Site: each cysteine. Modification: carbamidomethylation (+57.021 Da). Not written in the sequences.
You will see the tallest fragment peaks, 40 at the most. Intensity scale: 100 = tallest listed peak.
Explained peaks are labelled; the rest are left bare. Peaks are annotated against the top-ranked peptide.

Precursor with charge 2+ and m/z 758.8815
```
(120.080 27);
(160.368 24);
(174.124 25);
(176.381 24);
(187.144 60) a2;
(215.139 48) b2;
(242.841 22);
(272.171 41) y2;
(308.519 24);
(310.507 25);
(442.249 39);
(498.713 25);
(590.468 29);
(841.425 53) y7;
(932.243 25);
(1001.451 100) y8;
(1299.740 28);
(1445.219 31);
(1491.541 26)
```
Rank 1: TITSICNNLNNPR, probability 0.90
Modified residues: only the fixed ones | Elemental formula: C61H105N21O22S | Theoretical neutral mass: 1515.7464 Da | Error: +1.4 ppm | Matched intensity: 45% | Cleavages seen: 4 of 12 | Measured neutral mass: 1515.748 Da

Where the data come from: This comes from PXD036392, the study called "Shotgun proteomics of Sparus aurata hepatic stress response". Source species: Sparus aurata. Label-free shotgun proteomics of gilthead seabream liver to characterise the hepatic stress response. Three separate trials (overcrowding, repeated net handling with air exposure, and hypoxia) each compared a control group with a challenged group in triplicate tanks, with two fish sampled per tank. Recorded for this sample: material: liver; trial: hypoxia; time: 48 h. Digestion of the proteins employed trypsin. Which instrument? Q Exactive.